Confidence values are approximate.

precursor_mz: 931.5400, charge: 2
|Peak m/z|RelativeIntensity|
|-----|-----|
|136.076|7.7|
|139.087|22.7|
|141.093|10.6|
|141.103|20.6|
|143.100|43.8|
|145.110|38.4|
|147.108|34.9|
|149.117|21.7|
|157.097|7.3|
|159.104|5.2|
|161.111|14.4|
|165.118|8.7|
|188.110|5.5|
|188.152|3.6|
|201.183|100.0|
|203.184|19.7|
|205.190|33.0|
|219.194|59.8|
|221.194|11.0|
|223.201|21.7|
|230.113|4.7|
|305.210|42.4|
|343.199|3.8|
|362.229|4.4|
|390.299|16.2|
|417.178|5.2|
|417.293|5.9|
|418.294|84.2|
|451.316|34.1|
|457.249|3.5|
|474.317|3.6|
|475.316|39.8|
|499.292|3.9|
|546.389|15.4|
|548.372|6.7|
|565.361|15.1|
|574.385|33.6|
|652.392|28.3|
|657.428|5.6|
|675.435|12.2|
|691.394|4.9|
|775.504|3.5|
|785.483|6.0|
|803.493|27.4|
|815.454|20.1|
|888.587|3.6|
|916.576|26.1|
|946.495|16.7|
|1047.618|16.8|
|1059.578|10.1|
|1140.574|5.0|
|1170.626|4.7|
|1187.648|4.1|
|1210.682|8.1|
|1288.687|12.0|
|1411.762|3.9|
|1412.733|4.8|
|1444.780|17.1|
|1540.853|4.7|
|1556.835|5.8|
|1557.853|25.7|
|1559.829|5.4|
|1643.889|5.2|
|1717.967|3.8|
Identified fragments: 451.316 (y1 +K[+304.2054]) | 565.361 (y2 +N) | 652.392 (y3 +S) | 815.454 (y4 +Y) | 946.495 (y5 +M) | 1059.578 (y6 +L) | 1187.648 (y7 +Q) | 1288.687 (y8 +T) | 1444.780 (y10 +GV) | 418.294 (b1 +[+304.2054]-I) | 475.316 (b2 +G) | 574.385 (b3 +V) | 675.435 (b4 +T) | 803.493 (b5 +Q) | 916.576 (b6 +L) | 1047.618 (b7 +M) | 1210.682 (b8 +Y) | 1411.762 (b10 +SN) | 1170.626 (y7-NH3) | 657.428 (b4-H2O) | 785.483 (b5-H2O) | 390.299 (a1) | 546.389 (a3) | 888.587 (a6) | 157.097 (internal-GV) | 230.113 (internal-TQ) | 343.199 (internal-TQL) | 136.076 (imm. Y) | 305.210 (intact tag)
Candidates:
- [+304.2054]-IGVTQLMYSNK[+304.2054], probability 0.99
Mods: an iTRAQ 8-plex tag on the N-terminus and an iTRAQ 8-plex tag on K11
Theoretical neutral mass: 1861.0593 Da
Explained intensity: 48%
Backbone bonds with an ion: 10 of 10
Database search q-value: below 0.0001
Protein match: Carnosine dipeptidase 1 (A0A3Q1G7V7)
Location: 307-317
Protein's organism: Acanthochromis polyacanthus
Observed mass: 1861.065 Da
Residues whose order the peaks leave open: none

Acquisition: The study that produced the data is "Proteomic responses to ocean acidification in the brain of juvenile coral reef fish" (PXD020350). Source species: Acanthochromis polyacanthus. Conditions of this sample: material: whole brain; time: juvenile, 5 weeks old; extract: protein, tryptic peptides, SCX fractionated; mixed channels: control and elevated CO2 (short-term, long-term, inter-generational) for sensitive and tolerant parental phenotypes. Digestion: trypsin. Instrument used: Q Exactive HF.